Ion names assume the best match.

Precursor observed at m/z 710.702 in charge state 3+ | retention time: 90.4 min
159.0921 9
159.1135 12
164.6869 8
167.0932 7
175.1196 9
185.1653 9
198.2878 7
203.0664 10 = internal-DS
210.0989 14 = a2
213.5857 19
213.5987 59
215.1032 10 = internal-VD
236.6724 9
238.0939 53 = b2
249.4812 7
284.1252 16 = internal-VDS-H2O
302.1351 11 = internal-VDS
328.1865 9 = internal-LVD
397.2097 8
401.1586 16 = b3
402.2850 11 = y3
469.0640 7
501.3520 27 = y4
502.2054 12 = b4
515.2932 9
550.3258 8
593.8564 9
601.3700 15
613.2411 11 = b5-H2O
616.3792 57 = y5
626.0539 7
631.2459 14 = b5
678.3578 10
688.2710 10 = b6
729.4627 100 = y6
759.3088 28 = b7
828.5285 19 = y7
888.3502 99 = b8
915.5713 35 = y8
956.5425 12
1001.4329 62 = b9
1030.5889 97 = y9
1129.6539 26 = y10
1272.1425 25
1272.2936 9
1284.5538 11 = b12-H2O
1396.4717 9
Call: (+43.01)-GHYTEGAELVDSVLDVVRK [fairly high, 90%]
Modified residues: carbamylation on the N-terminus | Calculated monoisotopic mass: 2129.0753 Da | Share of listed intensity explained: 73% | Cleavages seen: 15 of 18 | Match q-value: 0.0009 | Residues whose order the peaks leave open: G1-H2, V17-K19

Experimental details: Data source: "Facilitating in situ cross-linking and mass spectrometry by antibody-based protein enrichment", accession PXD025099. This sample is of Homo sapiens origin. The sample: treatment: no cross-linker; extract: anti-CCT antibody immunoprecipitation. Protein digestion was performed with trypsin. Acquisition: HCD on Q Exactive HF.